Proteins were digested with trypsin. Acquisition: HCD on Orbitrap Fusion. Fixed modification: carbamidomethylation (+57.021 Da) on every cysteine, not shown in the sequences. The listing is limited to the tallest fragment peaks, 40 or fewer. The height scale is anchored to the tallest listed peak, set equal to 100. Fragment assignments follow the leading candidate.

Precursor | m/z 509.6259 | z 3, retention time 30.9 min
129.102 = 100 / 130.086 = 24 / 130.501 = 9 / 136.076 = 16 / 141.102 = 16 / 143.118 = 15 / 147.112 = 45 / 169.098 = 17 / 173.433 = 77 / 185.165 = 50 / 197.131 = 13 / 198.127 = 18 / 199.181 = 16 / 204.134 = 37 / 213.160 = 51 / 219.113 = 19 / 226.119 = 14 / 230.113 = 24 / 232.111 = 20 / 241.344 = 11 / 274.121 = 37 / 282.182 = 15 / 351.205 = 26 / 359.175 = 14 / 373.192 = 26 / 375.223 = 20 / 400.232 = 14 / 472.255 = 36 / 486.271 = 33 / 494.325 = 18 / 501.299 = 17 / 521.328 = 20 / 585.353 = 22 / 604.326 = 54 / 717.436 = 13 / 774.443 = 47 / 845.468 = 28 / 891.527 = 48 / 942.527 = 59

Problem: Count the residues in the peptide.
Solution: Number of residues: 14.

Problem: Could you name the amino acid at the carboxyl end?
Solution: Lysine, written K.

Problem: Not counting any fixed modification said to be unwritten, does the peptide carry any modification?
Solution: Modifications to report: none.

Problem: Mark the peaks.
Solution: y1 +K = 147.112, y3 +VE = 375.223, y5 +TQ = 604.326, y7 +GI = 774.443, y8 +A = 845.468, y9 +P = 942.527, b2 +VI = 213.160, b4 +IC = 486.271, b5 +V = 585.353, y1-H2O = 129.102, y1-NH3 = 130.086, a2 = 185.165, int. PAG = 226.119, int. ICV = 373.192

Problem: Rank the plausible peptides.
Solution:
1) VIICVPAGITQVEK	99%